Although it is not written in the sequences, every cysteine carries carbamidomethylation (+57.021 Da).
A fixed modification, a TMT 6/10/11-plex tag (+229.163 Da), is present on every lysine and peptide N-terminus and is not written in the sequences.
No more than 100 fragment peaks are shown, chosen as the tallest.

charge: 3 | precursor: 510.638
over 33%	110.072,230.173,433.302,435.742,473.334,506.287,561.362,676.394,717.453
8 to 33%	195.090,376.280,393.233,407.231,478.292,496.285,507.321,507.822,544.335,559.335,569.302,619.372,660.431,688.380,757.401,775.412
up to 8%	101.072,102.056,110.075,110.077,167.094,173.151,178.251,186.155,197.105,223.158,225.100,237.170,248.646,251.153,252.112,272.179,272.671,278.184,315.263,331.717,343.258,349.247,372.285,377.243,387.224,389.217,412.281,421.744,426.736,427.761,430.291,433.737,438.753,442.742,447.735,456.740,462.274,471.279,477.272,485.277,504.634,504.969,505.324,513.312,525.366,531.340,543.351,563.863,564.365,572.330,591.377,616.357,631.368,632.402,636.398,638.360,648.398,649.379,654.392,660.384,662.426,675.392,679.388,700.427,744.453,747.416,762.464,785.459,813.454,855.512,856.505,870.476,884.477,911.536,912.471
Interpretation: FEIGHGVQGK 99%
Molecular formula: C64[13C]8H114N16[15N]2O18; Bond coverage: 9 of 9; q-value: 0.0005; Protein: Uncharacterized protein (Dhaf_0825, B8FX02); Organism: Desulfitobacterium hafniense; Order not fixed by the main ion series: none
Annotated peaks: 101.072 [Q immonium], 102.056 [E immonium], 110.072 [H immonium], 167.094 [GH-CO internal], 195.090 [GH internal], 230.173 [cleaved tag], 252.112 [GHG internal], 272.671 [y3-NH3^2], 349.247 [a1], 376.280 [y1], 377.243 [b1], 407.231 [b5^2], 426.736 [b6-H2O^2], 427.761 [y6^2], 433.302 [y2], 435.742 [b6^2], 478.292 [a2], 485.277 [b7^2], 504.634 [parent-H2O^3], 506.287 [b2], 543.351 [y3-H2O], 544.335 [y3-NH3], 561.362 [y3], 569.302 [b9-NH3^2], 591.377 [a3], 619.372 [b3], 648.398 [a4], 660.431 [y4], 676.394 [b4], 700.427 [y5-NH3], 717.453 [y5], 785.459 [a5], 813.454 [b5], 870.476 [b6], 911.536 [y7]

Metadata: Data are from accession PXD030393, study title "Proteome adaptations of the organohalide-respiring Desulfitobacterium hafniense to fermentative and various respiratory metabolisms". Sample organism: Desulfitobacterium hafniense DCB-2. Enzyme: trypsin. Setup: Orbitrap Fusion Lumos, HCD.